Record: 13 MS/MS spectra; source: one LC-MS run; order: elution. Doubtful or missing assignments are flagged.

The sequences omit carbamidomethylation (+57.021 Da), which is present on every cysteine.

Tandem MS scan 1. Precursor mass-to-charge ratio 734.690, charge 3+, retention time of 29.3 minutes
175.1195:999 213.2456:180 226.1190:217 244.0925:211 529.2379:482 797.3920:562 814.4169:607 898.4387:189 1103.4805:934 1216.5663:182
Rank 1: (ac)-SDQRPQYGELATPEEQRR
Posterior probability: 90%
Mods: acetylation on the N-terminus; Molecular formula: C91H144N30O34; Monoisotopic mass: 2201.0461 Da; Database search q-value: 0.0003; Neutral mass: 2201.048 Da
Fragment annotation: 175.1195 y(1) | 226.1190 int. PQ | 244.0925 int. DQ | 529.2379 b(4) | 797.3920 y(6)-17 | 814.4169 y(6) | 898.4387 y(7)-17 | 1103.4805 b(9) | 1216.5663 b(10)

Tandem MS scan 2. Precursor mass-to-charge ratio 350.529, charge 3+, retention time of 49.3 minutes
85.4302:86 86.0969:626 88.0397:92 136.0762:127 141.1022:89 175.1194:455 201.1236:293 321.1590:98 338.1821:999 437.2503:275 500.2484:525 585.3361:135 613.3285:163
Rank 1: DIRDLVYR
Posterior probability: 99%
Mods: none; Molecular formula: C46H76N14O14; Monoisotopic mass: 1048.5665 Da; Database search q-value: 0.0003; Neutral mass: 1048.565 Da
Fragment annotation: 86.0969 imm. L/I | 88.0397 a(1) | 136.0762 imm. Y | 175.1194 y(1) | 201.1236 a(2) | 321.1590 y(2)-17 | 338.1821 y(2) | 437.2503 y(3) | 500.2484 b(4) | 585.3361 a(5) | 613.3285 b(5)

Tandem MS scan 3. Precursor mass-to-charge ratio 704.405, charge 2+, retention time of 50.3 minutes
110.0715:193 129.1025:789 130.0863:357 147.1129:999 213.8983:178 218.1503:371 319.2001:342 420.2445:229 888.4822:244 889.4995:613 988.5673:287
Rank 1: VRGFDITVVTTAK picked at isotope +1
Posterior probability: 90%
Mods: none; Molecular formula: C63H107N17O19; Monoisotopic mass: 1405.7929 Da; Neutral mass: 1406.795 Da (M+1 peak)
Fragment annotation: 129.1025 y(1)-18 | 130.0863 y(1)-17 | 147.1129 y(1) | 218.1503 y(2) | 319.2001 y(3) | 420.2445 y(4) | 888.4822 b(8)

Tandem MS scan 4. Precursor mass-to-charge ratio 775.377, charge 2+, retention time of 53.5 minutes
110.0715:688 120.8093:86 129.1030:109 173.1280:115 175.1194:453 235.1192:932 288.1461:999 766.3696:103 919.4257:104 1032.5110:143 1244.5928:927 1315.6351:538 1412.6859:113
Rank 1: HPAPDILESWNDR
Posterior probability: 99%
Mods: none; Molecular formula: C68H100N20O22; Monoisotopic mass: 1548.7321 Da; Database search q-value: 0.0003; Neutral mass: 1548.739 Da
Fragment annotation: 110.0715 imm. H | 175.1194 y(1) | 235.1192 b(2) | 288.1461 b(3)-18 | 766.3696 p-18(2+) | 919.4257 y(7) | 1032.5110 y(8) | 1244.5928 y(10) | 1315.6351 y(11) | 1412.6859 y(12)

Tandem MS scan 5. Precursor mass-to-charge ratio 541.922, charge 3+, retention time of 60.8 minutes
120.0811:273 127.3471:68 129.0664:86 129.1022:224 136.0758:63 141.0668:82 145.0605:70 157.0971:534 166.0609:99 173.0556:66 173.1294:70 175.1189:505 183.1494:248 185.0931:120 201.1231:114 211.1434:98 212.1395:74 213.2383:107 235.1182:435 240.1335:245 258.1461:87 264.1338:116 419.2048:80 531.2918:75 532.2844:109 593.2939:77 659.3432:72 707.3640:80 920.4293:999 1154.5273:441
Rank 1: DGISPPHPEGFWER
Posterior probability: 85%
Mods: none; Molecular formula: C74H102N20O22; Monoisotopic mass: 1622.7478 Da; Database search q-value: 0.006; Neutral mass: 1622.744 Da
Fragment annotation: 120.0811 imm. F | 145.0605 a(2) | 157.0971 int. SP-28 | 173.0556 b(2) | 173.1294 int. IS-28 | 175.1189 y(1) | 185.0931 int. SP | 201.1231 int. IS | 235.1182 int. PH | 258.1461 a(3) | 419.2048 int. SPPH | 920.4293 y(7) | 1154.5273 y(9)

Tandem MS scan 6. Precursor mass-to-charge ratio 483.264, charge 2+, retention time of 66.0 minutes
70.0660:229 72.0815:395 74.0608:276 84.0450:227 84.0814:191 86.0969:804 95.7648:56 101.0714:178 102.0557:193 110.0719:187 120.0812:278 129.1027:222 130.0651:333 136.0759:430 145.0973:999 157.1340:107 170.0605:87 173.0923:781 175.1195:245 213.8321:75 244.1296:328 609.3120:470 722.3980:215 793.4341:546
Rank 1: TAALTWFR
Posterior probability: 99%
Mods: none; Molecular formula: C46H68N12O11; Monoisotopic mass: 964.5131 Da; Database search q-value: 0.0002; Neutral mass: 964.513 Da
Fragment annotation: 74.0608 a(1) | 86.0969 imm. L/I | 120.0812 imm. F | 145.0973 a(2) | 173.0923 b(2) | 175.1195 y(1) | 244.1296 b(3) | 609.3120 y(4) | 722.3980 y(5) | 793.4341 y(6)

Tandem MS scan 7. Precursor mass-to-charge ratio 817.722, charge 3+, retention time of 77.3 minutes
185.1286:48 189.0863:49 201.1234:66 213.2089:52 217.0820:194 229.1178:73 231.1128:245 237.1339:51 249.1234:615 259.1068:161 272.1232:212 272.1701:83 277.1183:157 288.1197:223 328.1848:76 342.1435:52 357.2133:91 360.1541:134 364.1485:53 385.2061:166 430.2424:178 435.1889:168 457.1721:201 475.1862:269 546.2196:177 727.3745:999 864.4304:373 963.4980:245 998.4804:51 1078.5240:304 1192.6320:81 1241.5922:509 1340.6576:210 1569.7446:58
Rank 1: EFTDAYGVDIVYDVHPAEGTPR
Posterior probability: 90%
Mods: none; Molecular formula: C110H159N27O37; Monoisotopic mass: 2450.1390 Da; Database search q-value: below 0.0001; Neutral mass: 2450.144 Da
Fragment annotation: 189.0863 int. TD-28 | 201.1234 int. DI-28 | 217.0820 int. TD | 229.1178 int. DI | 237.1339 int. VH | 249.1234 a(2) | 259.1068 b(2)-18 | 272.1232 int. GVD | 272.1701 y(2) | 277.1183 b(2) | 288.1197 int. TDA | 328.1848 int. VDI | 360.1541 b(3)-18 | 364.1485 int. FTD | 385.2061 int. GVDI | 430.2424 y(4) | 435.1889 int. FTDA | 475.1862 b(4)-18 | 546.2196 b(5)-18 | 727.3745 y(7) | 864.4304 y(8) | 963.4980 y(9) | 1078.5240 y(10) | 1241.5922 y(11) | 1340.6576 y(12)

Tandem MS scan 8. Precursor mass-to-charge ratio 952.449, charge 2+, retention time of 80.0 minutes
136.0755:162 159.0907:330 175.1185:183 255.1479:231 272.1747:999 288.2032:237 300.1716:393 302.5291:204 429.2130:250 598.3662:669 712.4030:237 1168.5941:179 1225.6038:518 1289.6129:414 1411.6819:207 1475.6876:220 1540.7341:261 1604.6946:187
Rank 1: WIEWGGCGM(ox)VNPNVLR
Posterior probability: 90%
Mods: oxidation on M9; Molecular formula: C84H126N24O23S2; Monoisotopic mass: 1902.8869 Da; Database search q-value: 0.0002; Neutral mass: 1902.883 Da
Fragment annotation: 159.0907 imm. W | 175.1185 y(1) | 272.1747 a(2) | 288.2032 y(2) | 300.1716 b(2) | 429.2130 b(3) | 598.3662 y(5) | 712.4030 y(6) | 1168.5941 y(11)-64 | 1225.6038 y(12)-64 | 1289.6129 y(12) | 1411.6819 y(13)-64 | 1475.6876 y(13) | 1540.7341 y(14)-64

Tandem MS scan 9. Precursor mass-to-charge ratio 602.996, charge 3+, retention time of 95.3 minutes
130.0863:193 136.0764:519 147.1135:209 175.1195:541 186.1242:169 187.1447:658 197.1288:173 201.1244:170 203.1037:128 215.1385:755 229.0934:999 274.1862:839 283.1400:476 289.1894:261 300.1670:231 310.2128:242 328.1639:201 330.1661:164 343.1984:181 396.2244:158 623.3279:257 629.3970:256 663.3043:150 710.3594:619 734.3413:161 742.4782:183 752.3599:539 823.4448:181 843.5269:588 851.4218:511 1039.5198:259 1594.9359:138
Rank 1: GGNVLTLLSELSPHDVR
Posterior probability: 99%
Mods: none; Molecular formula: C78H131N23O26; Monoisotopic mass: 1805.9636 Da; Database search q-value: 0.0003; Neutral mass: 1805.966 Da
Fragment annotation: 175.1195 y(1) | 229.0934 b(3) | 274.1862 y(2) | 300.1670 a(4) | 328.1639 b(4) | 330.1661 int. LSE | 623.3279 y(5) | 710.3594 y(6) | 823.4448 y(7) | 1039.5198 y(9)

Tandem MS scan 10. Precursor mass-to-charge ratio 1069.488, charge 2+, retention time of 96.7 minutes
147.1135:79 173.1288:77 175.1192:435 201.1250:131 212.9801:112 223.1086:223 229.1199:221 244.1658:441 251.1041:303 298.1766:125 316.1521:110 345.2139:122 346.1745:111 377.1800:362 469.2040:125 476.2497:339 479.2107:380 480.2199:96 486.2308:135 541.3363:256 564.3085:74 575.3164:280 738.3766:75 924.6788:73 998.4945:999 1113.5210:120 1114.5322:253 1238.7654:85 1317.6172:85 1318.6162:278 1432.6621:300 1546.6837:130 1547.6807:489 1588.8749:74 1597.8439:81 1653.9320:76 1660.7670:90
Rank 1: YSIDIDNGFDPYYVVSDR
Posterior probability: 99%
Mods: none; Molecular formula: C97H136N22O33; Monoisotopic mass: 2136.9640 Da; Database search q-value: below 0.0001; Neutral mass: 2136.961 Da
Fragment annotation: 173.1288 int. SI-28 | 175.1192 y(1) | 201.1250 int. SI | 223.1086 a(2) | 229.1199 int. ID | 251.1041 b(2) | 316.1521 int. SID | 346.1745 b(3)-18 | 377.1800 y(3) | 476.2497 y(4) | 479.2107 b(4) | 575.3164 y(5) | 738.3766 y(6) | 998.4945 y(8) | 1113.5210 y(9) | 1317.6172 y(11) | 1546.6837 y(13)

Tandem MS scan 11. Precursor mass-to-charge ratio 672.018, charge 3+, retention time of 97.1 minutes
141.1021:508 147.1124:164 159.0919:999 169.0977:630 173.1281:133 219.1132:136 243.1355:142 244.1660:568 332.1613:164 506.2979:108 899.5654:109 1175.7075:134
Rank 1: FAALNTAVWSGGSFVYVPK
Posterior probability: 60%
Neutral mass: 2013.032 Da
Fragment annotation: 147.1124 y(1) | 159.0919 imm. W | 219.1132 b(2) | 244.1660 y(2) | 506.2979 y(4)

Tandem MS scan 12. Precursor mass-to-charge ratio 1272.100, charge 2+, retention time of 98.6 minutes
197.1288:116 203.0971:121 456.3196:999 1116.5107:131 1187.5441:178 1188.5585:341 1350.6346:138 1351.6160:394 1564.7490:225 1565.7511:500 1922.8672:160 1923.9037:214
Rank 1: ATVDAYDGSVTLYAWDDEDPVLK
Posterior probability: 90%
Mods: none; Molecular formula: C114H167N25O41; Monoisotopic mass: 2542.1751 Da; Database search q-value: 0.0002; Neutral mass: 2542.185 Da
Fragment annotation: 197.1288 int. PV | 456.3196 y(4) | 1116.5107 y(9) | 1187.5441 y(10) | 1350.6346 y(11) | 1564.7490 y(13) | 1922.8672 y(17)

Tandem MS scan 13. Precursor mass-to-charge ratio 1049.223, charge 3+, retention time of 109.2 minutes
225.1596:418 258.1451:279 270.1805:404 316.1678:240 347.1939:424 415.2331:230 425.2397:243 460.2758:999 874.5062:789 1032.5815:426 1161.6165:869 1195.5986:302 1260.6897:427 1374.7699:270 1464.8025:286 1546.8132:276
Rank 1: GLVPVLDDLDRAAQHGDLVEGTPFAVIAEK
Posterior probability: 60%
Neutral mass: 3144.647 Da
Fragment annotation: 258.1451 y(2)-18 | 270.1805 b(3) | 316.1678 int. PFA | 347.1939 y(3) | 415.2331 int. PFAV | 425.2397 int. PVLD | 460.2758 y(4) | 874.5062 y(8) | 1032.5815 y(10) | 1161.6165 y(11) | 1260.6897 y(12)

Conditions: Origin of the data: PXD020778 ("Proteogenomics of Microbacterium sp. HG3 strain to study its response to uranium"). Taxonomy: Microbacterium sp. The study examines the proteome of Microbacterium sp. HG3 exposed to 10 µM uranyl nitrate compared with unexposed control cultures. Samples were taken 30 min, 4 h and 24 h after exposure, and spectra were searched against a protein database derived from the strain's complete genome. The sample: strain: HG3. Proteins were digested with trypsin. What were the spectra measured on? Q Exactive HF.